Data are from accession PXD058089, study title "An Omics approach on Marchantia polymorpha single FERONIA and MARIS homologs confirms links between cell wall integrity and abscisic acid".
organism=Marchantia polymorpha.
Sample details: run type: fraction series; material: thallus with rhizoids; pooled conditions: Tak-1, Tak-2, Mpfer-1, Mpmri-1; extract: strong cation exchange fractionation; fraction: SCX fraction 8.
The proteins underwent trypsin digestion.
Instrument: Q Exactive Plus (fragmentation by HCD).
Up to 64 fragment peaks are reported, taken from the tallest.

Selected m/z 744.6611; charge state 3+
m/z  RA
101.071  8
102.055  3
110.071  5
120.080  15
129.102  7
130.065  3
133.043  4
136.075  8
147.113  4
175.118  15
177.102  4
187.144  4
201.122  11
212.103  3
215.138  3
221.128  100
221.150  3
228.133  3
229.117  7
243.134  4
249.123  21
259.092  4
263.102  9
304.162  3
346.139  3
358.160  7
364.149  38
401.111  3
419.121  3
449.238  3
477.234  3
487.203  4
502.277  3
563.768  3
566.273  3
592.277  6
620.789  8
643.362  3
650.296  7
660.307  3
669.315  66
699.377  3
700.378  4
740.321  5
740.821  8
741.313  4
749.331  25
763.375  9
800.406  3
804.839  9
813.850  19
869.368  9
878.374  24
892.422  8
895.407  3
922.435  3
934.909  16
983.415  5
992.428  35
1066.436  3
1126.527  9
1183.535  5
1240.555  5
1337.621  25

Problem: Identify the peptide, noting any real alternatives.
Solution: TFDLEEC[Carbamidomethyl]PGGPHELC[Carbamidomethyl]SVER (99%)

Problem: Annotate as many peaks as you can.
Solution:
  175.118 y1
  304.162 y2
  650.296 y5
  763.375 y6
  892.422 y7
  1126.527 y9
  563.768 y9++
  592.277 y10++
  620.789 y11++
  1337.621 y12
  669.315 y12++
  749.331 y13++
  813.850 y14++
  878.374 y15++
  934.909 y16++
  992.428 y17++
  249.123 b2
  364.149 b3
  477.234 b4
  660.307 y12-H2O++
  740.321 y13-H2O++
  740.821 y13-NH3++
  804.839 y14-H2O++
  869.368 y15-H2O++
  983.415 y17-H2O++
  346.139 b3-H2O
  221.128 a2
  449.238 a4
  201.122 internal DL-CO
  212.103 internal PGG
  215.138 internal LE-CO
  229.117 internal DL
  243.134 internal LE
  259.092 internal EE
  263.102 internal FD
  358.160 internal DLE
  401.111 internal EEC[Carbamidomethyl]-H2O
  419.121 internal EEC[Carbamidomethyl]
  487.203 internal DLEE
  102.055 Imm-E
  110.071 Imm-H
  120.080 Imm-F
  133.043 Imm-C(cam)

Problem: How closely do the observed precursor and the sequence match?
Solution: Error in ppm: -0.4 (calculated m/z 744.6614).